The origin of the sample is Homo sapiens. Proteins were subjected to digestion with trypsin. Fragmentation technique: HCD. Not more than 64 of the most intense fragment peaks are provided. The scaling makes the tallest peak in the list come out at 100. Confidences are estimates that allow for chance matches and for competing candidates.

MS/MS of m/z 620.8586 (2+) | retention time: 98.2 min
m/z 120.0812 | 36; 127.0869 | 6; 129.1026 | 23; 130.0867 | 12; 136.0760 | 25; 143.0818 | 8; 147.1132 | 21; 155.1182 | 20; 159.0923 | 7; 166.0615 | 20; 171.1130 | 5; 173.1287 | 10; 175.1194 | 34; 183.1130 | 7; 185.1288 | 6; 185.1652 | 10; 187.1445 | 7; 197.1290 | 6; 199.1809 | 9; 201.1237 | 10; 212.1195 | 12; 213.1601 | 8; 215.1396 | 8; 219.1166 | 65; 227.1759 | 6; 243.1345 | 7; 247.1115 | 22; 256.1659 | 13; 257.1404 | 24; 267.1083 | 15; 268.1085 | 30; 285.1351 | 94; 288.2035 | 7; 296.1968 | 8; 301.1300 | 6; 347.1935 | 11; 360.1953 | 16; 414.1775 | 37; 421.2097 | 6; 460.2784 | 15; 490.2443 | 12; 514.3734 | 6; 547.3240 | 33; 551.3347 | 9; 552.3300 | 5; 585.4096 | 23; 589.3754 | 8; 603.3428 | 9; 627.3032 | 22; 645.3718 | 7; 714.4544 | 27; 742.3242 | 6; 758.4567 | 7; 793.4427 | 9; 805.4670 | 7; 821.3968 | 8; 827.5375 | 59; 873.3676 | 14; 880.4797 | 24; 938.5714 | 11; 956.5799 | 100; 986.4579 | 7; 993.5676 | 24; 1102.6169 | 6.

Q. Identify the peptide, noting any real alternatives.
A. FHELEAIILR [0.99]

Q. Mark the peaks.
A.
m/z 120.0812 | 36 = immonium F; 127.0869 | 6 = ?; 129.1026 | 23 = ?; 130.0867 | 12 = ?; 136.0760 | 25 = ?; 143.0818 | 8 = ?; 147.1132 | 21 = ?; 155.1182 | 20 = ?; 159.0923 | 7 = ?; 166.0615 | 20 = ?; 171.1130 | 5 = ?; 173.1287 | 10 = ?; 175.1194 | 34 = y1; 183.1130 | 7 = ?; 185.1288 | 6 = internal AI; 185.1652 | 10 = ?; 187.1445 | 7 = ?; 197.1290 | 6 = ?; 199.1809 | 9 = internal II-CO; 201.1237 | 10 = ?; 212.1195 | 12 = ?; 213.1601 | 8 = ?; 215.1396 | 8 = internal EL-CO; 219.1166 | 65 = ?; 227.1759 | 6 = internal II; 243.1345 | 7 = internal EL; 247.1115 | 22 = ?; 256.1659 | 13 = ?; 257.1404 | 24 = a2; 267.1083 | 15 = internal HE; 268.1085 | 30 = ?; 285.1351 | 94 = b2; 288.2035 | 7 = y2; 296.1968 | 8 = ?; 301.1300 | 6 = ?; 347.1935 | 11 = ?; 360.1953 | 16 = ?; 414.1775 | 37 = b3; 421.2097 | 6 = ?; 460.2784 | 15 = ?; 490.2443 | 12 = ?; 514.3734 | 6 = y4; 547.3240 | 33 = y9^2; 551.3347 | 9 = ?; 552.3300 | 5 = ?; 585.4096 | 23 = y5; 589.3754 | 8 = ?; 603.3428 | 9 = ?; 627.3032 | 22 = ?; 645.3718 | 7 = ?; 714.4544 | 27 = y6; 742.3242 | 6 = ?; 758.4567 | 7 = ?; 793.4427 | 9 = ?; 805.4670 | 7 = ?; 821.3968 | 8 = ?; 827.5375 | 59 = y7; 873.3676 | 14 = ?; 880.4797 | 24 = ?; 938.5714 | 11 = y8-H2O; 956.5799 | 100 = y8; 986.4579 | 7 = ?; 993.5676 | 24 = ?; 1102.6169 | 6 = ?.

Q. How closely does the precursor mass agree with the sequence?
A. The calculated m/z comes out at 620.8561, for an error of +4.1 ppm.